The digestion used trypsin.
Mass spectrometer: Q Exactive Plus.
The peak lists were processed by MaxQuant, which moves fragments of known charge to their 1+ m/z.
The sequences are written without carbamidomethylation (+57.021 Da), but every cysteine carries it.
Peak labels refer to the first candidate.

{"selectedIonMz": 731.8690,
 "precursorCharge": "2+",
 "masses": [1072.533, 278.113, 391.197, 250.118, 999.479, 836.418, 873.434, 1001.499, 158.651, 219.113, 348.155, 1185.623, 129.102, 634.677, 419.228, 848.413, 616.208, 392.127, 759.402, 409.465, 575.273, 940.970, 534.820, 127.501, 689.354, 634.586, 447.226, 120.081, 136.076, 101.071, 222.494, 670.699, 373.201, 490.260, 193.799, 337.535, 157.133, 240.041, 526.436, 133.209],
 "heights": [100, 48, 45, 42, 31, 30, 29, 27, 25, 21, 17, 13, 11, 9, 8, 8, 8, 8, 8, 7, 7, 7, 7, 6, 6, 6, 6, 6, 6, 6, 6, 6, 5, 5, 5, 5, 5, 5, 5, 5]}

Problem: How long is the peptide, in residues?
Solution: 13 residues.

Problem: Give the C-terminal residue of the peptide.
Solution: R (arginine).

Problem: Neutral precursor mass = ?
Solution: That works out to 1461.723 Da: (m/z − 1.00728) × 2.

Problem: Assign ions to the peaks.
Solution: 575.273 (y(5)+), 759.402 (y(7)+ +AI), 873.434 (y(8)+ +N), 1001.499 (y(9)+ +Q), 1072.533 (y(10)+ +A), 1185.623 (y(11)+ +I), 278.113 (b(2)+ +NY), 391.197 (b(3)+ +I), 999.479 (b(9)-H2O+), 250.118 (a(2)+), 101.071 (immonium Q), 136.076 (immonium Y)

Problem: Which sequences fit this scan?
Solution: NYIAQNAIEAAER (99%)

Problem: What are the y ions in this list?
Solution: y5, y7, y8, y9, y10 and y11.

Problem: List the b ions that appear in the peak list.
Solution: b2 and b3.

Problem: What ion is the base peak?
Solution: The identity of the m/z 1072.533 peak is y(10)+: the last 10 residues (AQNAIEAAER), charge 1+.